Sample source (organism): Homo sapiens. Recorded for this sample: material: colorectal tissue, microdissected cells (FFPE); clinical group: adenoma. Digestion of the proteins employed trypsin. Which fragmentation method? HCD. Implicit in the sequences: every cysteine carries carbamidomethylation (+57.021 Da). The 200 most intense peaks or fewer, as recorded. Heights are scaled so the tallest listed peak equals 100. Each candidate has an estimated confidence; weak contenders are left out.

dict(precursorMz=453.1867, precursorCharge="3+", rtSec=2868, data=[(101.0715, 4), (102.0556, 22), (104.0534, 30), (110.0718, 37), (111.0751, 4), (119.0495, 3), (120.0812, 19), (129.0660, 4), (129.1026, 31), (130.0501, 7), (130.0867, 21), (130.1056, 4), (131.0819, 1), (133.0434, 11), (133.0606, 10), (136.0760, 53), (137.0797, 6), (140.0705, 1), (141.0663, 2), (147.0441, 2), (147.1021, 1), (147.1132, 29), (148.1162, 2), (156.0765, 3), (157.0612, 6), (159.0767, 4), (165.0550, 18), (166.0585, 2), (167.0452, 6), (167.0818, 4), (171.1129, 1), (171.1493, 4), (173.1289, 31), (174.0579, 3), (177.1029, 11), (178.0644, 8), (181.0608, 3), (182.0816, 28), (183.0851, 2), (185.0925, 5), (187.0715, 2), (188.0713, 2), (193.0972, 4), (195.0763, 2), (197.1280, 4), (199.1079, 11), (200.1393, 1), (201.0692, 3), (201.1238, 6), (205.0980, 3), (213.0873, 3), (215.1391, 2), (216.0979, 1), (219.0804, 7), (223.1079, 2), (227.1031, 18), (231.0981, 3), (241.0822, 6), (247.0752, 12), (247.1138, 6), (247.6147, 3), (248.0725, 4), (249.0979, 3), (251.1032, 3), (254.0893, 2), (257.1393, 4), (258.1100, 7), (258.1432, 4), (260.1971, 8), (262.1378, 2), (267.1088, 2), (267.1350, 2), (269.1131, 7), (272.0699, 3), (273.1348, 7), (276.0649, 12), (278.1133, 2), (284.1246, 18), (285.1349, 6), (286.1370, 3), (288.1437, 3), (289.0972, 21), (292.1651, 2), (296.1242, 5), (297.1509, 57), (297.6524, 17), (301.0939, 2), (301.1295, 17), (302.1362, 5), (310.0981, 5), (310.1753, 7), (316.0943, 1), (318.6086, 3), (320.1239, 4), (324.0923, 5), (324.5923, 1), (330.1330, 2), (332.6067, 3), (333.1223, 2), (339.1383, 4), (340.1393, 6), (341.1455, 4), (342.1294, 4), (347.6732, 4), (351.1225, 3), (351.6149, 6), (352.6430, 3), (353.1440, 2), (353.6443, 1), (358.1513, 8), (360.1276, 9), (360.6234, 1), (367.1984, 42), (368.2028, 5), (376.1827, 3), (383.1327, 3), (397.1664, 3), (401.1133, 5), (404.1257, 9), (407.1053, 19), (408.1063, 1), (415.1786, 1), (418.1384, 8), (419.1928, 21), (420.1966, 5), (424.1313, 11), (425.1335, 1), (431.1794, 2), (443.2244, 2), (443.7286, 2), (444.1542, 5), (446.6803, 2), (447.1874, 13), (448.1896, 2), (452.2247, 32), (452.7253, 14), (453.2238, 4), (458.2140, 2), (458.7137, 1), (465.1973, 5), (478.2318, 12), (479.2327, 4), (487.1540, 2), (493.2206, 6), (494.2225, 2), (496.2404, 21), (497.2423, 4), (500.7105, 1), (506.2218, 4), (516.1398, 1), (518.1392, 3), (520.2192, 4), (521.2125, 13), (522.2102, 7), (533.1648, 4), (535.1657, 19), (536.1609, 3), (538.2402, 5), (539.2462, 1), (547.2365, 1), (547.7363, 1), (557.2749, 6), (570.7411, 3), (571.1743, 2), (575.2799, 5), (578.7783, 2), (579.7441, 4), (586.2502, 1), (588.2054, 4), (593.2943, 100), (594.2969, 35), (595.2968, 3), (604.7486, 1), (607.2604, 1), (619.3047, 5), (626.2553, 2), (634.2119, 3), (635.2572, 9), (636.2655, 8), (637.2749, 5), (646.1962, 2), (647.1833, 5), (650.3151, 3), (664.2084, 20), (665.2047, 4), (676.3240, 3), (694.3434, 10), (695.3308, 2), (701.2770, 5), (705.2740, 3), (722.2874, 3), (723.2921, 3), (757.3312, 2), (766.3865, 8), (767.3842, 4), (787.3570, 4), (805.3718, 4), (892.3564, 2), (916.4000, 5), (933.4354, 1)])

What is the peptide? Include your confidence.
{"MDCQETPEGYK": "99%"}

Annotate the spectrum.
101.0715 -> imm Q; 102.0556 -> imm E; 104.0534 -> imm M; 129.1026 -> y1-H2O; 130.0867 -> y1-NH3; 130.1056 -> y1-H2O 13C; 133.0434 -> imm C(cam); 136.0760 -> imm Y; 137.0797 -> imm Y 13C; 147.1132 -> y1; 148.1162 -> y1 13C; 159.0767 -> EG-CO internal; 171.1129 -> TP-CO internal; 187.0715 -> EG internal; 199.1079 -> TP internal; 213.0873 -> ET-H2O internal; 219.0804 -> a2; 227.1031 -> PE internal; 231.0981 -> ET internal; 247.0752 -> b2; 248.0725 -> DC-CO internal; 258.1100 -> QE internal; 276.0649 -> DC internal; 284.1246 -> PEG internal; 288.1437 -> y5-H2O++; 289.0972 -> CQ internal; 292.1651 -> y2-H2O; 297.1509 -> y5++; 297.6524 -> y5++ 13C; 310.1753 -> y2; 347.6732 -> y6++; 367.1984 -> y3; 368.2028 -> y3 13C; 404.1257 -> DCQ internal; 407.1053 -> b3; 408.1063 -> b3 13C; 418.1384 -> CQE internal; 447.1874 -> PEGY internal; 448.1896 -> PEGY internal 13C; 478.2318 -> y4-H2O; 479.2327 -> y4-H2O 13C; 496.2404 -> y4; 497.2423 -> y4 13C; 518.1392 -> b4-NH3; 533.1648 -> DCQE internal; 535.1657 -> b4; 547.2365 -> y9-H2O++; 547.7363 -> y9-H2O++ 13C; 575.2799 -> y5-H2O; 593.2943 -> y5; 594.2969 -> y5 13C; 595.2968 -> y5 13C2; 604.7486 -> y10-H2O++; 646.1962 -> b5-H2O; 647.1833 -> b5-NH3; 664.2084 -> b5; 694.3434 -> y6; 805.3718 -> y7-H2O; 933.4354 -> y8-H2O

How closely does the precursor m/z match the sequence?
m/z (calc) = 453.1848; error = +4.2 ppm.

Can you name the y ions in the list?
y1, y2, y3, y4, y5 and y6.

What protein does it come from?
Filamin-B (FLNB, O75369), residues 2429 to 2439.